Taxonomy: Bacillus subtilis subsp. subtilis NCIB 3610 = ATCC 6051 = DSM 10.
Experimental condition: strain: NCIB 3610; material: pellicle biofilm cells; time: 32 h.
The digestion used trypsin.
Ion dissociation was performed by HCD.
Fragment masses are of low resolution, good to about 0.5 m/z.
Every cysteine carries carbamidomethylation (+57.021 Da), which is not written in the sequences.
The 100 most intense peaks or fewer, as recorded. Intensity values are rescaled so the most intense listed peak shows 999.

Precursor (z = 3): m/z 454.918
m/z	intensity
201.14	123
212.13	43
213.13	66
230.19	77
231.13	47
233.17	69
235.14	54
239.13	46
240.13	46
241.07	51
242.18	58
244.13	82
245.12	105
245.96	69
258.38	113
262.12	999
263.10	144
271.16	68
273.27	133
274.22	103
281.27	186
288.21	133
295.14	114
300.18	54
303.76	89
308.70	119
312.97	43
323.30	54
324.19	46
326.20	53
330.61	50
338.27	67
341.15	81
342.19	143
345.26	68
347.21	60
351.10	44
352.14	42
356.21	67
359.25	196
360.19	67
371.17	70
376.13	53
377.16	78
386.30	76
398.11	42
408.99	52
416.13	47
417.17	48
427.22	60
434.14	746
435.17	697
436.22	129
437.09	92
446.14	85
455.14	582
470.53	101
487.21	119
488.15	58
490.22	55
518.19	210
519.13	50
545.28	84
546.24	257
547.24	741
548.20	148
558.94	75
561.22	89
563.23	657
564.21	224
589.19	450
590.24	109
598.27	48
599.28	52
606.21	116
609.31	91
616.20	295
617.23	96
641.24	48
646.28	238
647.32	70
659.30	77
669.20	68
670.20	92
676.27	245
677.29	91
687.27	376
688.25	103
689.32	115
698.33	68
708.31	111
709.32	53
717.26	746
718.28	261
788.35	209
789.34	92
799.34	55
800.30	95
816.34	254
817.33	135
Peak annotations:
244.13	b4^2+
288.21	y2
308.70	b5^2+
341.15	b3-H2O
417.17	y3-H2O
435.17	y3
436.22	y3 M+1
487.21	b4
545.28	y4-H2O
546.24	y4-NH3
563.23	y4
564.21	y4 M+1
616.20	b5
617.23	b5 M+1
676.27	y5
677.29	y5 M+1
687.27	b6
688.25	b6 M+1
800.30	b7
Best match: KTEQEALQFIR (99%)
Mods: none
Calculated mass: 1361.7303 Da
Share of listed intensity explained: 26%
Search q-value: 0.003
Protein match: Putative cysteine desulfurase NifS (nifS, P38033)
Protein positions: 341-351
Order taken from the database: K1-Q4, I10-R11